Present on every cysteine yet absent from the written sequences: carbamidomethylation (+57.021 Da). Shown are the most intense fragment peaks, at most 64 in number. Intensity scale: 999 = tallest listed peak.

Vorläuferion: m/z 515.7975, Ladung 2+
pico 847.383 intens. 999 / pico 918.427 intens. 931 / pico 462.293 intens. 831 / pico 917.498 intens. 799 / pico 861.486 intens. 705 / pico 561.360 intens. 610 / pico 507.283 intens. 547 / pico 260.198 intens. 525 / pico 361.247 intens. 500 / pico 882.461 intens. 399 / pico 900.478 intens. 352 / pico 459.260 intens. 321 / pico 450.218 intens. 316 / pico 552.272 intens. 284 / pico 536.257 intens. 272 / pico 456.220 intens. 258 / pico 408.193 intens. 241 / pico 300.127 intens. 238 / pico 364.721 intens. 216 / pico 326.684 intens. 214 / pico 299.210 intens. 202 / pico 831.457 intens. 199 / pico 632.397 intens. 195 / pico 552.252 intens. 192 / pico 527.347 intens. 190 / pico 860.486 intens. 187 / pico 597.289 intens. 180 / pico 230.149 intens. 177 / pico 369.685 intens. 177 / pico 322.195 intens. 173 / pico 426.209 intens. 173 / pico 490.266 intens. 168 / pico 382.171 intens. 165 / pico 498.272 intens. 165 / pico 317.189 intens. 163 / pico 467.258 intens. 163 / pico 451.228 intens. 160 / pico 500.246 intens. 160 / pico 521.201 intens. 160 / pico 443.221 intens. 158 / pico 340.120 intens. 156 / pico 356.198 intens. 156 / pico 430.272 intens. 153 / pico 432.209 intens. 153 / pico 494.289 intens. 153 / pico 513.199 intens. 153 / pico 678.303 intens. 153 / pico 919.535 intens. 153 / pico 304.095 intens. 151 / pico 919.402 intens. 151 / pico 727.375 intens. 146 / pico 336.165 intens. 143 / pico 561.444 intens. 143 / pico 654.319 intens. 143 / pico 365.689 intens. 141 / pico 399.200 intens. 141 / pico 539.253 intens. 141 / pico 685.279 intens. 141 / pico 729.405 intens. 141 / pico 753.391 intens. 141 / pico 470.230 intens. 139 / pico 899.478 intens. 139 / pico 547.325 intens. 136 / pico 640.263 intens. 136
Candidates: {"LGNNAVTTKL": "99%"}
PTMs: none; Elemental formula: C44H79N13O15; Monoisotopic mass: 1029.5819 Da; Cleavages seen: 8 of 9; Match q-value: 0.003; Precursor neutral mass: 1029.580 Da; Termini: one end was not made by the enzyme; Residues the ladder does not order: none
Labelled peaks:
int TK: 230.149
y2: 260.198
y3: 361.247
y7-18(2+): 364.721
b4-17: 382.171
b4: 399.200
y9(2+): 459.260
y4: 462.293
b5: 470.230
prec-17(2+): 507.283
b6-17: 552.272
y5: 561.360
y6: 632.397
y7-17: 729.405
b8-18: 753.391
y8: 860.486
b9-17: 882.461
b9: 899.478
y9-17: 900.478
y9: 917.498

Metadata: The biological material was derived from Flavobacterium johnsoniae. Recorded for this sample: medium: CYE medium. Cleavage enzyme: trypsin. The experiment used timsTOF Pro as its mass spectrometer.